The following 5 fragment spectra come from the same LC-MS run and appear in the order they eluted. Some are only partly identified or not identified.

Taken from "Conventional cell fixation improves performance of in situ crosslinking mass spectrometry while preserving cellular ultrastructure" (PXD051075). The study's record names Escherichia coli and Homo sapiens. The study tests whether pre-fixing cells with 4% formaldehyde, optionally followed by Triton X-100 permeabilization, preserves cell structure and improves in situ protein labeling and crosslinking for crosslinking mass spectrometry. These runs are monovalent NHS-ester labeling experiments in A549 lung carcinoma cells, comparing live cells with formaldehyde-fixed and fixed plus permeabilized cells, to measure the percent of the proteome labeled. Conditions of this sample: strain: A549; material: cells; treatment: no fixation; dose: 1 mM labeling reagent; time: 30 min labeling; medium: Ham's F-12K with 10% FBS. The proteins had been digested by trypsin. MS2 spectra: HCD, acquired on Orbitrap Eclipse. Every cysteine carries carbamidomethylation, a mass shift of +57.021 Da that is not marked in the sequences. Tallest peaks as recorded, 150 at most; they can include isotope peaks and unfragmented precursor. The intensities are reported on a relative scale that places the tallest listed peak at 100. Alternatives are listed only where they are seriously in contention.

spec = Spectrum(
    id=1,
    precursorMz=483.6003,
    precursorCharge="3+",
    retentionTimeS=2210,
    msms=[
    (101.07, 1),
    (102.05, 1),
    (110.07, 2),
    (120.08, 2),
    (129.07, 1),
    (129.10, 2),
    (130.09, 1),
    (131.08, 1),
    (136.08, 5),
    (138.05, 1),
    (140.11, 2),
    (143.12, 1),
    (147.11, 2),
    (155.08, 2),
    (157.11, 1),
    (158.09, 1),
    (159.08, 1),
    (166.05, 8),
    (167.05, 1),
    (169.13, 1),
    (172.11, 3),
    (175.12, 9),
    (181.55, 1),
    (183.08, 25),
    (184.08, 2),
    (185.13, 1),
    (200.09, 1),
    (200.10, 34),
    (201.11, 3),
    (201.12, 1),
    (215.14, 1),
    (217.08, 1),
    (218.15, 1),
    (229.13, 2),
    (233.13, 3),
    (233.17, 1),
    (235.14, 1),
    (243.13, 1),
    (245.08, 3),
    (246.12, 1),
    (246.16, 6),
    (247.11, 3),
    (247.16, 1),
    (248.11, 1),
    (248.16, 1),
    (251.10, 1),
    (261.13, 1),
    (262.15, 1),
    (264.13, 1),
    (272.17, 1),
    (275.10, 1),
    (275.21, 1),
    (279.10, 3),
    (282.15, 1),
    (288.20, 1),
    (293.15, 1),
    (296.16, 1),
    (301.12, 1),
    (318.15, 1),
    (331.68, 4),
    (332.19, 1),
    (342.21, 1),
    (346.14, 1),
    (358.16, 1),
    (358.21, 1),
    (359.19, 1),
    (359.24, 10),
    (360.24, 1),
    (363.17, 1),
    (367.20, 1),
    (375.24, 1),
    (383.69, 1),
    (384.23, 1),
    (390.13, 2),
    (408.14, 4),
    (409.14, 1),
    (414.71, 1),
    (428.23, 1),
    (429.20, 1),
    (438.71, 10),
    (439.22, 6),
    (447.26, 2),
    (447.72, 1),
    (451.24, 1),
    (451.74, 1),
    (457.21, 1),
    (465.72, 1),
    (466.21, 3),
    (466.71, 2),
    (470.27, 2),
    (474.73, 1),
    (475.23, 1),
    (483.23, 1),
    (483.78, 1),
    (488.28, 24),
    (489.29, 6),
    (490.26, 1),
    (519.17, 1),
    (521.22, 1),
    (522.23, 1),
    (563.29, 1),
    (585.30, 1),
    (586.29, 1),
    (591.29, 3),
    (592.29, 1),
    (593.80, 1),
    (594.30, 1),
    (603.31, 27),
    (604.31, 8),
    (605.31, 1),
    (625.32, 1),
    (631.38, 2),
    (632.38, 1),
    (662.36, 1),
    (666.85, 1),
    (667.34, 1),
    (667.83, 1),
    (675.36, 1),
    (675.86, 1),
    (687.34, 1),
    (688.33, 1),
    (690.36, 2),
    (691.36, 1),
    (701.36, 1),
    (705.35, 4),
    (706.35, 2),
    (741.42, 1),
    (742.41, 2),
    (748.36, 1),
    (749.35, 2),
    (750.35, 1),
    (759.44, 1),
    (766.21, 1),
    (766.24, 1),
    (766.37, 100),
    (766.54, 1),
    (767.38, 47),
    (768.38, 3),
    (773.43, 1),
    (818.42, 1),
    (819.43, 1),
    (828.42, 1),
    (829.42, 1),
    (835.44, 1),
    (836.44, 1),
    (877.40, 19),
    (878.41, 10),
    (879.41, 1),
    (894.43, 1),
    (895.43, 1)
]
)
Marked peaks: 147.11 y1+; 248.16 y2+; 447.26 y4+; 631.38 y5+; 759.44 y6+; 675.36 y11++; 428.23 b4+; 591.29 b5+; 690.36 b6+; 130.09 y1-NH3+; 358.21 y3-H2O+; 359.19 y3-NH3+; 741.42 y6-H2O+; 742.41 y6-NH3+; 666.85 y11-NH3++; 129.10 a2+; 563.29 a5+; 662.36 a6+; 101.07 imm(Q); 136.08 imm(Y); 592.29 b5+ isotope; 632.38 y5+ isotope; 675.86 y11++ isotope; 691.36 b6+ isotope
Peptide call: VGRDYVQK[Propionyl]AQTK
Confidence: 0.40
Other contenders: another sequence or form 0.60

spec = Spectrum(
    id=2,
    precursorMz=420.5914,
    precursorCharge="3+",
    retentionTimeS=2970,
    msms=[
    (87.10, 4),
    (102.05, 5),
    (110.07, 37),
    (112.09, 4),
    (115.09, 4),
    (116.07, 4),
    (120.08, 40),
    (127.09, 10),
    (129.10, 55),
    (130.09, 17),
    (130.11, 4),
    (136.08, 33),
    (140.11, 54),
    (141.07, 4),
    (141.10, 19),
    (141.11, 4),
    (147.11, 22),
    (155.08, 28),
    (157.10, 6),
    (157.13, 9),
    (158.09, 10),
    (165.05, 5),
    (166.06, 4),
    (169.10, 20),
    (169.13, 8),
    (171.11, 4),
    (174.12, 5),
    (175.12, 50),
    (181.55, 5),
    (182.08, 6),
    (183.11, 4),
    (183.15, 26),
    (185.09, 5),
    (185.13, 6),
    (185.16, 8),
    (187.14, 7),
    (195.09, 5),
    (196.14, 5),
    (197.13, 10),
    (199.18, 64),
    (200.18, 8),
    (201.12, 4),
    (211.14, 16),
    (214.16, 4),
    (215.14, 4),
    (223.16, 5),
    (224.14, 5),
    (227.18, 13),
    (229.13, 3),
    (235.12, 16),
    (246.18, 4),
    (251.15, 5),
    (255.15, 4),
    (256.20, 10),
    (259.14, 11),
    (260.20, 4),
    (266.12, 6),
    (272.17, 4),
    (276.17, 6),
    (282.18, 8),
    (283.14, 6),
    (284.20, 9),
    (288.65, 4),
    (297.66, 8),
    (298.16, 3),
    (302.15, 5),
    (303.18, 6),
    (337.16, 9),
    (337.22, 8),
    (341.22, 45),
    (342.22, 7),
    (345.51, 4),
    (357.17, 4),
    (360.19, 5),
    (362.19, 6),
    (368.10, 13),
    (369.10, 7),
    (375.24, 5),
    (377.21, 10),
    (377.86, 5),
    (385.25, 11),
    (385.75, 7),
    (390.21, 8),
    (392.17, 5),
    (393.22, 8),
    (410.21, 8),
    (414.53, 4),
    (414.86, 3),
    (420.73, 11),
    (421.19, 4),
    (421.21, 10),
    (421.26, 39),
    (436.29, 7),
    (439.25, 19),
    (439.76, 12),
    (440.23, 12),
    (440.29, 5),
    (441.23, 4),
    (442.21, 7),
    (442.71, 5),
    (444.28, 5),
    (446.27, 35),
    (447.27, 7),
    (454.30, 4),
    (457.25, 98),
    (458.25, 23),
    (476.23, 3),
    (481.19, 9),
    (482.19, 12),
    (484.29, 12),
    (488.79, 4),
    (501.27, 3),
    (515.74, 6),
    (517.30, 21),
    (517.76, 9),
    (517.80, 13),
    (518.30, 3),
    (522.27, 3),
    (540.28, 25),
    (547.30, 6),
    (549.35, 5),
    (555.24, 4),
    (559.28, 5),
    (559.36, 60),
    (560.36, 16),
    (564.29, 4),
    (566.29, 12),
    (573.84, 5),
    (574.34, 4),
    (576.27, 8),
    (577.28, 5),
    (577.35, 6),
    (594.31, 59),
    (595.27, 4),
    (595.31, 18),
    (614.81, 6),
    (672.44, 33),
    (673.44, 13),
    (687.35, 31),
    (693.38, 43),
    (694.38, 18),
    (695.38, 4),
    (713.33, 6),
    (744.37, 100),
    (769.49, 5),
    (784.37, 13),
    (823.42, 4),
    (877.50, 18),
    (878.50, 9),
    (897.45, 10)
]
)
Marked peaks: 175.12 y1+; 303.18 y2+; 360.19 y3+; 457.25 y4+; 229.13 y4++; 594.31 y5+; 297.66 y5++; 693.38 y6+; 877.50 y7+; 439.25 y7++; 488.79 y8++; 517.30 y9++; 573.84 y10++; 227.18 b2+; 284.20 b3+; 158.09 y1-NH3+; 440.23 y4-NH3+; 199.18 a2+; 256.20 a3+; 283.14 PGQ internal; 341.22 GVK[Propionyl] internal; 421.26 K[Propionyl]VH internal; 440.29 GVK[Propionyl]V internal; 454.30 IGVK[Propionyl] internal; 110.07 imm(H); 112.09 imm(R-NH3); 200.18 a2+ isotope; 298.16 y5++ isotope; 342.22 GVK[Propionyl] internal isotope; 439.76 y7++ isotope; 441.23 y4-NH3+ isotope; 458.25 y4+ isotope; 517.80 y9++ isotope; 518.30 y9++ 2nd isotope; 574.34 y10++ isotope; 595.31 y5+ isotope; 694.38 y6+ isotope; 695.38 y6+ 2nd isotope; 878.50 y7+ isotope
Peptide call: IIGVK[Propionyl]VHPGQR
Confidence: 0.90
Other contenders: none in contention
Elemental formula: C57H98N18O14

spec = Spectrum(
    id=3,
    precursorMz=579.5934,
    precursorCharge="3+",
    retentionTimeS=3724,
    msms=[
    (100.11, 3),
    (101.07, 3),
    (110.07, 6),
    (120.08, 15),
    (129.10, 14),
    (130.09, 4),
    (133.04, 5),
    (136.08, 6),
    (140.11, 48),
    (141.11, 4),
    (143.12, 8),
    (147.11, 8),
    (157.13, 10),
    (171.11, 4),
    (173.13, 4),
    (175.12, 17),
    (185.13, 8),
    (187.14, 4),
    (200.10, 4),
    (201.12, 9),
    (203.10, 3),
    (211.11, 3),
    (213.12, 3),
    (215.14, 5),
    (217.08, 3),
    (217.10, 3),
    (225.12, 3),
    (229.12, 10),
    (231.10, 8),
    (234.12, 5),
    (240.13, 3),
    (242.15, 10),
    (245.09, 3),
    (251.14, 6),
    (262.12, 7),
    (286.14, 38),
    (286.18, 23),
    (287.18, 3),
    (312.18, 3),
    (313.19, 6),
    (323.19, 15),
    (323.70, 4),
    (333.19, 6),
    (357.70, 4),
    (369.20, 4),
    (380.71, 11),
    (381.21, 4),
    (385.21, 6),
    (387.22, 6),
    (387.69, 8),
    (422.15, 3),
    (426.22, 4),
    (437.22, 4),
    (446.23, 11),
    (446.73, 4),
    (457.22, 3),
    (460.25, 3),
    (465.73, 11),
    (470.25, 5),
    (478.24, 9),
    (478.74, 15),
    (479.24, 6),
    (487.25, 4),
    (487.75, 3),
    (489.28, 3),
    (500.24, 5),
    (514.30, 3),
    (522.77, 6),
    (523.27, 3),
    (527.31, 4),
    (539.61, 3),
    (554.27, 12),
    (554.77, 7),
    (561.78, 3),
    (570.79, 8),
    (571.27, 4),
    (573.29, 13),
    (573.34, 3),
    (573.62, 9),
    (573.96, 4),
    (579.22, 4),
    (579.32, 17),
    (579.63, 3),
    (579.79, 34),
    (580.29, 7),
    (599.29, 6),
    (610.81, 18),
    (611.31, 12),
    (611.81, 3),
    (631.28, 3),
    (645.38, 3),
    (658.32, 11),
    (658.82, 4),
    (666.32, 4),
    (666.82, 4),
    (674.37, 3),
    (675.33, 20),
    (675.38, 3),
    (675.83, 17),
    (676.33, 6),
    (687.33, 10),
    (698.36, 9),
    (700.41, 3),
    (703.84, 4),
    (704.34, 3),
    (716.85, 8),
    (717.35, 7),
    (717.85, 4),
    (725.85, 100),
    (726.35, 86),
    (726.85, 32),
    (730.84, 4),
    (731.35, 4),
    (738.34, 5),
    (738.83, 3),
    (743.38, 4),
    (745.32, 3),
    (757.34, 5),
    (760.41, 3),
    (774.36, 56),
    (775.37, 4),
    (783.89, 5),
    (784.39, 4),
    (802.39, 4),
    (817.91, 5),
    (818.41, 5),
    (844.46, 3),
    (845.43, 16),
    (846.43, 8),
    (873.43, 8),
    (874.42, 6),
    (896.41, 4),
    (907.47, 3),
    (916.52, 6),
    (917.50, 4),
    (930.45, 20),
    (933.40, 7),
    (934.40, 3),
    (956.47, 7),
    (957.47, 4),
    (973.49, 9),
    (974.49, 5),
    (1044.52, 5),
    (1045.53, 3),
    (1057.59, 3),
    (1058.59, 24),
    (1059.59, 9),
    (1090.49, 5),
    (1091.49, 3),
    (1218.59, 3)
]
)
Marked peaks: 175.12 y1+; 312.18 y2+; 369.20 y3+; 500.24 y4+; 631.28 y5+; 745.32 y6+; 933.40 y8+; 658.32 y11++; 738.34 y12++; 262.12 b2+; 422.15 b3+; 245.09 b2-NH3+; 234.12 a2+; 110.07 imm(H); 120.08 imm(F); 133.04 imm(C(cam)); 658.82 y11++ isotope; 738.83 y12++ isotope; 934.40 y8+ isotope
Peptide call: FNCPTK[Propionyl]STNMMGHR
Confidence: 0.40
Other contenders: another sequence or form 0.60

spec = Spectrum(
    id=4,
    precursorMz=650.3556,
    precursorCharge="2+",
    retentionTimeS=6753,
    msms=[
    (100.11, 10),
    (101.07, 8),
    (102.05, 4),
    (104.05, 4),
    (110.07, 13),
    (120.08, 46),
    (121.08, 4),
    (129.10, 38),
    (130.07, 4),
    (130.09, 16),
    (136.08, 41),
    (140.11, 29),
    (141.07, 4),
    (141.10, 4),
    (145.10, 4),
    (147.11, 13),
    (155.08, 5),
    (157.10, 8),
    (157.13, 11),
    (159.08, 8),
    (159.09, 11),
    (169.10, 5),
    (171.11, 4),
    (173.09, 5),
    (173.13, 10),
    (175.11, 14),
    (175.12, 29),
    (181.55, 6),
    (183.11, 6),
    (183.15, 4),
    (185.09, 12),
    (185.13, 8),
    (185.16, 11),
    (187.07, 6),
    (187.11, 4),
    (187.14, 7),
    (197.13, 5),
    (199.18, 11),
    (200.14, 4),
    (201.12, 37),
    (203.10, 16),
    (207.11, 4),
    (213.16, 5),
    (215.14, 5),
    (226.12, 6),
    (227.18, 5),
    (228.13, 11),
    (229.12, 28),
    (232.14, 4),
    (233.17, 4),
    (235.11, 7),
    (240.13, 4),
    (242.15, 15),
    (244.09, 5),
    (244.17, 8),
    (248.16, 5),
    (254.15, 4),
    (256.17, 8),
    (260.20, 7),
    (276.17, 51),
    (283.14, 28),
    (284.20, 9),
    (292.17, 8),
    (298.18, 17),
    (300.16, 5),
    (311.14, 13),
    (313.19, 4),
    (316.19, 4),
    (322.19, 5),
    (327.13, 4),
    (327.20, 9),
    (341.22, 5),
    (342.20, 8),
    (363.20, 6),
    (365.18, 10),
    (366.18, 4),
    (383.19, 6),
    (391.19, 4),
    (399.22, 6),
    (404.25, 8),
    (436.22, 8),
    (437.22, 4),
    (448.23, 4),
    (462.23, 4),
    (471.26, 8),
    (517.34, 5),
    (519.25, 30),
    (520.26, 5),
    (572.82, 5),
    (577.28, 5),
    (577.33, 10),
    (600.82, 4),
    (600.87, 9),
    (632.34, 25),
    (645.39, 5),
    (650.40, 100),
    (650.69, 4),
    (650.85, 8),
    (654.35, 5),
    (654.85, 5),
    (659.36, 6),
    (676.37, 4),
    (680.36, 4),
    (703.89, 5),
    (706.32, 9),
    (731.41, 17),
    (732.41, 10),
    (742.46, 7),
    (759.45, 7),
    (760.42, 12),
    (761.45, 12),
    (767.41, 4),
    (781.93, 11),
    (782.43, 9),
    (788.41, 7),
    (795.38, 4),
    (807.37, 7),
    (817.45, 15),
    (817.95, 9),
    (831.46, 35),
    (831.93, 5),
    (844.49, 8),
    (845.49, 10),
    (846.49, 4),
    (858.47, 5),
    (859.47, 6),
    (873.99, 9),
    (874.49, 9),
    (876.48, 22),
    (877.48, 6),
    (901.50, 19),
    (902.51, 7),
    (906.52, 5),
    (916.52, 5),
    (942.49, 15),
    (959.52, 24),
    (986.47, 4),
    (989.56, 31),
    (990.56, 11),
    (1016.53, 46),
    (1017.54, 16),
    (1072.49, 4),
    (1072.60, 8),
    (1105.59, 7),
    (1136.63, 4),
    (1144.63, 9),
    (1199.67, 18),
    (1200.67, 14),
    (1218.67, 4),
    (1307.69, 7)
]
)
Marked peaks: none made
Peptide call: no reliable match

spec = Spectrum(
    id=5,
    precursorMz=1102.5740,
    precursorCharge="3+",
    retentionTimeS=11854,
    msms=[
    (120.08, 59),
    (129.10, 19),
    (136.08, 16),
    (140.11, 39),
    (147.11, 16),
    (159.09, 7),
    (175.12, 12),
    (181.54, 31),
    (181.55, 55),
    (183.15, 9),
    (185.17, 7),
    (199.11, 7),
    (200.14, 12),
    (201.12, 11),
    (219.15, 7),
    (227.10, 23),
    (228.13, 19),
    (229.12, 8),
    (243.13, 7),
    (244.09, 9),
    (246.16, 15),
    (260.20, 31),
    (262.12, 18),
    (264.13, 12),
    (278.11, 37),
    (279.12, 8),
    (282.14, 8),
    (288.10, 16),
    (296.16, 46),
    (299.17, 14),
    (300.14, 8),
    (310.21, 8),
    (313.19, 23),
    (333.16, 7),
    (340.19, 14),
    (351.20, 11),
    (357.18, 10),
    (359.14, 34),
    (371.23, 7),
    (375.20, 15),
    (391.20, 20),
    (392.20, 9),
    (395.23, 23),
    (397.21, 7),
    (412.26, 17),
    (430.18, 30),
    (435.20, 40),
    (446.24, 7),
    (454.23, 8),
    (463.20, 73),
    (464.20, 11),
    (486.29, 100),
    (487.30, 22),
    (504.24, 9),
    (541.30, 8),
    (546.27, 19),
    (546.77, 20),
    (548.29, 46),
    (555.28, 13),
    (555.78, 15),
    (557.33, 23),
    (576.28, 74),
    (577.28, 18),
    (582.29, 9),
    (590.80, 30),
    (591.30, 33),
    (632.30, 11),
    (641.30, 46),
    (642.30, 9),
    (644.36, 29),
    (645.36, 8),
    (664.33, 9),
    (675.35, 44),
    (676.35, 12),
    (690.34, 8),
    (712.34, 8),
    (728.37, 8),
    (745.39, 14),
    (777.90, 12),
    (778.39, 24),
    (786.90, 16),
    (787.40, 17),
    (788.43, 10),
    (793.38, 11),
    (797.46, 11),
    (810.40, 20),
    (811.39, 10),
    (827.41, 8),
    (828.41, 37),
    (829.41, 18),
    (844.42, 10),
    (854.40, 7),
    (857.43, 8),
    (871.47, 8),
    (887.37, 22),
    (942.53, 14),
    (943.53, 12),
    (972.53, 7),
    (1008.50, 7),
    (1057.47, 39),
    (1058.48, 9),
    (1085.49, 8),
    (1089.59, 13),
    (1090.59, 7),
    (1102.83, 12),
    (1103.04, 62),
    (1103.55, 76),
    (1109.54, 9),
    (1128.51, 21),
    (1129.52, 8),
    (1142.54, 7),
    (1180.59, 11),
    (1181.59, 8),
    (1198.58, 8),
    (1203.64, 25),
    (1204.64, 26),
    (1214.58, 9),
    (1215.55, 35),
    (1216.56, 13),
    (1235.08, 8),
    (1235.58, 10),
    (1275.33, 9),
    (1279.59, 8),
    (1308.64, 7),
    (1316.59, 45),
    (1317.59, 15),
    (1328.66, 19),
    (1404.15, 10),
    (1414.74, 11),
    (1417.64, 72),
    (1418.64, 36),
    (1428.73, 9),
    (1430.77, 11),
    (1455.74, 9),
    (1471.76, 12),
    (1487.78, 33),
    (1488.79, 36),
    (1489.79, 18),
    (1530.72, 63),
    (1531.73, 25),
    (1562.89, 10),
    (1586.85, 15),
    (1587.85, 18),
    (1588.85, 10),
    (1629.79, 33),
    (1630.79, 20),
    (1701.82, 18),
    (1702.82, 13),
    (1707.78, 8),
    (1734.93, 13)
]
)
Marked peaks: 147.11 y1+; 260.20 y2+; 486.29 y4+; 557.33 y5+; 644.36 y6+; 942.53 y8+; 1089.59 y9+; 1203.64 y10+; 1430.77 y12+; 1487.78 y13+; 1586.85 y14+; 313.19 b2+; 412.26 b3+; 541.30 b4+; 828.41 b7+; 786.90 b14++; 129.10 y1-H2O+; 371.23 y3-H2O+; 296.16 b2-NH3+; 395.23 b3-NH3+; 810.40 b7-H2O+; 454.23 b8-H2O++; 1008.50 b9-H2O+; 555.28 b10-H2O++; 1180.59 b11-H2O+; 590.80 b11-H2O++; 664.33 b12-H2O++; 777.90 b14-H2O++; 333.16 AFN internal; 340.19 PEL internal; 375.20 FNL internal; 446.24 FNK[Propionyl] internal; 632.30 PTTAFN internal; 120.08 imm(F); 487.30 y4+ isotope; 555.78 b10-H2O++ isotope; 591.30 b11-H2O++ isotope; 645.36 y6+ isotope; 787.40 b14++ isotope; 811.39 b7-H2O+ isotope; 829.41 b7+ isotope; 943.53 y8+ isotope; 1090.59 y9+ isotope; 1181.59 b11-H2O+ isotope; 1204.64 y10+ isotope; 1488.79 y13+ isotope; 1489.79 y13+ 2nd isotope; 1587.85 y14+ isotope; 1588.85 y14+ 2nd isotope
Peptide call: QK[Propionyl]VEGTEPTTAFNLFVGNLNFNK[Propionyl]SAPELK
Confidence: 0.85
Other contenders: another sequence or form 0.15
Elemental formula: C150H233N37O47